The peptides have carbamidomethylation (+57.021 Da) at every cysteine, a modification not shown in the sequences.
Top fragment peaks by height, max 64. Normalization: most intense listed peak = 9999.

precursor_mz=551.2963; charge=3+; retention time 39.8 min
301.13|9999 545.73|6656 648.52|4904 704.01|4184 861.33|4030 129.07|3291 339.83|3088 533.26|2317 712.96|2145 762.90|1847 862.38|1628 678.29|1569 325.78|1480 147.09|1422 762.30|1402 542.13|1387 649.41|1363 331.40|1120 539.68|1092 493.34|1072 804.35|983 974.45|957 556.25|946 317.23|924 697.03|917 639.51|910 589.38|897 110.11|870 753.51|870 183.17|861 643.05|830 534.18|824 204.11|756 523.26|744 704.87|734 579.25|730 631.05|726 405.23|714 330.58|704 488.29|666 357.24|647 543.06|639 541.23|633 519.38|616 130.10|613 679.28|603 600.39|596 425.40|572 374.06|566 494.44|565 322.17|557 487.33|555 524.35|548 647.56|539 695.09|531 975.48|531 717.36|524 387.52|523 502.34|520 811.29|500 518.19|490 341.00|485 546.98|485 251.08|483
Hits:
  KVEPSHLGSQSQNLK: almost certain
Chemical formula: C70H118N22O24; Monoisotopic mass: 1650.8689 Da; Precursor mass error: -1.1 ppm; Explained intensity: 45%; Backbone bonds with an ion: 13 of 14; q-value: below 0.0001; Source protein: Lysine-specific demethylase 3A (Kdm3a, Q6PCM1); Taxon: Mus musculus; Neutral mass: 1650.867 Da; Residues whose order the peaks leave open: P4-S5
Assignments:
301.13|9999 [?] 545.73|6656 [?] 648.52|4904 [y12^2] 704.01|4184 [y13-18^2] 861.33|4030 [y8] 129.07|3291 [y1-18] 339.83|3088 [b6^2] 533.26|2317 [?] 712.96|2145 [y13^2] 762.90|1847 [?] 862.38|1628 [y8+i] 678.29|1569 [b6] 325.78|1480 [?] 147.09|1422 [y1] 762.30|1402 [y14^2] 542.13|1387 [?] 649.41|1363 [?] 331.40|1120 [?] 539.68|1092 [?] 493.34|1072 [?] 804.35|983 [y7] 974.45|957 [y9] 556.25|946 [y10^2] 317.23|924 [?] 697.03|917 [b13^2] 639.51|910 [y12-18^2 or b12^2] 589.38|897 [y5] 110.11|870 [imm. H] 753.51|870 [b14^2 or y14-18^2] 183.17|861 [?] 643.05|830 [?] 534.18|824 [?] 204.11|756 [?] 523.26|744 [?] 704.87|734 [?] 579.25|730 [?] 631.05|726 [?] 405.23|714 [?] 330.58|704 [?] 488.29|666 [?] 357.24|647 [?] 543.06|639 [?] 541.23|633 [b5] 519.38|616 [?] 130.10|613 [?] 679.28|603 [b6+i] 600.39|596 [?] 425.40|572 [?] 374.06|566 [y3] 494.44|565 [?] 322.17|557 [?] 487.33|555 [?] 524.35|548 [?] 647.56|539 [?] 695.09|531 [?] 975.48|531 [y9+i] 717.36|524 [y6] 387.52|523 [?] 502.34|520 [y4] 811.29|500 [?] 518.19|490 [?] 341.00|485 [?] 546.98|485 [?] 251.08|483 [?]

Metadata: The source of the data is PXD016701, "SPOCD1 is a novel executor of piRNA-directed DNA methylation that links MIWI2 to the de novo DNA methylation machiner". Sample from Mus musculus. The study asks how the piRNA-guided protein MIWI2 directs de novo DNA methylation of young transposable elements in male foetal germ cells. Anti-HA affinity purifications from foetal testes of mice carrying HA-tagged SPOCD1 were compared with the same purification from wild-type testes to find SPOCD1-associated proteins, with lysates treated with benzonase. Sample details: material: foetal testis; time: embryonic day 16.5; genotype: Spocd1 HA-tagged (Spocd1HA/+); treatment: benzonase; extract: anti-HA immunoprecipitation. Protease for the digest: trypsin. Which instrument and fragmentation? Orbitrap Fusion Lumos and HCD. Low-resolution MS/MS; allow 0.5 m/z on fragment masses.